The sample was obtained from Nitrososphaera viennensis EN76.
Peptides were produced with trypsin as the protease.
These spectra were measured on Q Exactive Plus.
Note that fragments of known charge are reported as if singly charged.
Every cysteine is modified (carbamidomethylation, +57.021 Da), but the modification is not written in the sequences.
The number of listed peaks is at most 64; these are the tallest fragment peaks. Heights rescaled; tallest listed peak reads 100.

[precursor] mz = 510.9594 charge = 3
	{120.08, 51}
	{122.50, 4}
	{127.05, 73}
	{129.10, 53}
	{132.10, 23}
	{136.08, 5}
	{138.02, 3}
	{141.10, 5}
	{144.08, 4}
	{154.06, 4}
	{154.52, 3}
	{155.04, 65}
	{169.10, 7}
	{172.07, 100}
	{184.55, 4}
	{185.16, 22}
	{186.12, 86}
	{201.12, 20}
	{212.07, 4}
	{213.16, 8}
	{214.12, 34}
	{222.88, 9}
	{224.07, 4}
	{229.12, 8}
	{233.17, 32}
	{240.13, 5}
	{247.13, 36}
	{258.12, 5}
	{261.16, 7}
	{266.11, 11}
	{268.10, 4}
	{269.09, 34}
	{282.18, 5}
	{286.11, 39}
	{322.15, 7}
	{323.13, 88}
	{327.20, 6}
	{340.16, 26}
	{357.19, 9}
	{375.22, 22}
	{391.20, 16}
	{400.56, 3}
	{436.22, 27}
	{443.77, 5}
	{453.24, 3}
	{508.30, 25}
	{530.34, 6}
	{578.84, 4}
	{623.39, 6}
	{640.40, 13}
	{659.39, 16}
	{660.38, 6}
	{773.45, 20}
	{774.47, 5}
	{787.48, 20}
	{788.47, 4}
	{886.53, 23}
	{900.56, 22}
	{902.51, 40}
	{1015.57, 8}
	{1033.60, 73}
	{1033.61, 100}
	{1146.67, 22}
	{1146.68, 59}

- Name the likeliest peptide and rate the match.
  GNNVLFIRLEKDL (secure, 99%)

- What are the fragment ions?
  * 132.10 = y1
* 247.13 = y2
* 375.22 = y3
* 773.45 = y6
* 886.53 = y7
* 443.77 = y7^2+
* 1033.61 = y8
* 1146.68 = y9
* 623.39 = y10^2+
* 172.07 = b2
* 286.11 = b3
* 229.12 = y2-18
* 508.30 = y8-18^2+
* 154.06 = b2-18
* 155.04 = b2-17
* 268.10 = b3-18
* 269.09 = b3-17
* 144.08 = a2
* 258.12 = a3
* 185.16 = int. VL-28
* 186.12 = int. NV-28
* 213.16 = int. VL
* 214.12 = int. NV
* 233.17 = int. LF-28
* 261.16 = int. LF
* 327.20 = int. NVL
* 530.34 = int. LFIR
* 120.08 = F immonium